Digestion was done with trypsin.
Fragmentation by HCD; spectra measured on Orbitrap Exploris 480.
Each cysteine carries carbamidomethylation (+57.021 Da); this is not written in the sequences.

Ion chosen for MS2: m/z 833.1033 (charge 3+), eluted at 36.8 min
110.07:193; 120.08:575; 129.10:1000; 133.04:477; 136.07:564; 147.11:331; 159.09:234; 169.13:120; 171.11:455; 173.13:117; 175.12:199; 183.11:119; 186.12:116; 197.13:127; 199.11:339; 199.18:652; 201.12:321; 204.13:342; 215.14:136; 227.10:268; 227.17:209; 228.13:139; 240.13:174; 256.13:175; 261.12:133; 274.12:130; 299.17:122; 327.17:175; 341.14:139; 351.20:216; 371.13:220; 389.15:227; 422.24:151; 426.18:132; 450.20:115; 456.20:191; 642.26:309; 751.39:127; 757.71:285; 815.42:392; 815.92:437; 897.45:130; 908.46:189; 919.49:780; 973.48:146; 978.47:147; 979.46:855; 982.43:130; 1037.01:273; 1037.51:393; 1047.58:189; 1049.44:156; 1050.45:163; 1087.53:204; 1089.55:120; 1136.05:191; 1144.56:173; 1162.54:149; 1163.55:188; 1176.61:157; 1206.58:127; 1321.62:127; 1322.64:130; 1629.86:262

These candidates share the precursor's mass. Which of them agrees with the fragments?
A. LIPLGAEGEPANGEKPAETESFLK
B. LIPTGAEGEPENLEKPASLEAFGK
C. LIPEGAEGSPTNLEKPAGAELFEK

Result: B, LIPTGAEGEPENLEKPASLEAFGK. b and y ions matched: 5 for A, 15 for B and 4 for C.

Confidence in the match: secure
Peak identities: y1 +K (147.11); y2 +G (204.13); y3 +F (351.20); y4 +A (422.24); y7 +SLE (751.39); y9 +PA (919.49); y10 +K (1047.58); y11 +E (1176.61); y15 (1629.86); y15^2 (815.42); y17^2 +GE (908.46); y20^2 +GAE (1037.01); y21^2 +T (1087.53); y22^2 +P (1136.05); y22^3 (757.71); b2 +LI (227.17); y1-H2O (129.10); y2-H2O (186.12); a2 (199.18); PTG internal (256.13); PTGA internal (327.17); PEN internal (341.14); PTGAE internal (456.20); immonium F (120.08); y15^2+i (815.92); y20^2+i (1037.51)